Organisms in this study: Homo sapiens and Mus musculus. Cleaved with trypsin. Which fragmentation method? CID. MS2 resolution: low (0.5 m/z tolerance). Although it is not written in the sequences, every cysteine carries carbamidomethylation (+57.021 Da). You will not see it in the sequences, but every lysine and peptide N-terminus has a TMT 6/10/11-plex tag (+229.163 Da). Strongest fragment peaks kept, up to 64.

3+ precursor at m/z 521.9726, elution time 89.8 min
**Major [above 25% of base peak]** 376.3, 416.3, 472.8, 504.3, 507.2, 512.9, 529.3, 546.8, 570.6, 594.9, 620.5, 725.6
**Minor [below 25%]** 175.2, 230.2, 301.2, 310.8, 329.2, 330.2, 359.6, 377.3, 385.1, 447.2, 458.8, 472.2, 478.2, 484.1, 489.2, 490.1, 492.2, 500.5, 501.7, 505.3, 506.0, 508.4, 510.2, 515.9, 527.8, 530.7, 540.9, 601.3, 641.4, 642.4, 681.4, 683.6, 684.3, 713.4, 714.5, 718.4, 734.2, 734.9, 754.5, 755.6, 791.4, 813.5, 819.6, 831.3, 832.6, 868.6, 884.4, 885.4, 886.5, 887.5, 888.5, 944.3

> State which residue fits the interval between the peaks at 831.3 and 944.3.
Measured gap 113.0 versus residue mass 113.1: a match to leucine or isoleucine (L/I).

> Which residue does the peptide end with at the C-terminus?
The residue is lysine (K).

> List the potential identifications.
CAQELLLMK
Assignment confidence: secure

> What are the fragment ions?
310.8  y(3)++
359.6  b(4)++
376.3  y(1)+
377.3  y(1)+ iso1
416.3  b(5)++
472.8  b(6)++
507.2  y(2)+
508.4  y(2)+ iso1
515.9  parent-H2O+++
529.3  b(7)++
594.9  b(8)++
620.5  y(3)+
718.4  b(4)+
813.5  b(5)-H2O+
831.3  b(5)+
944.3  b(6)+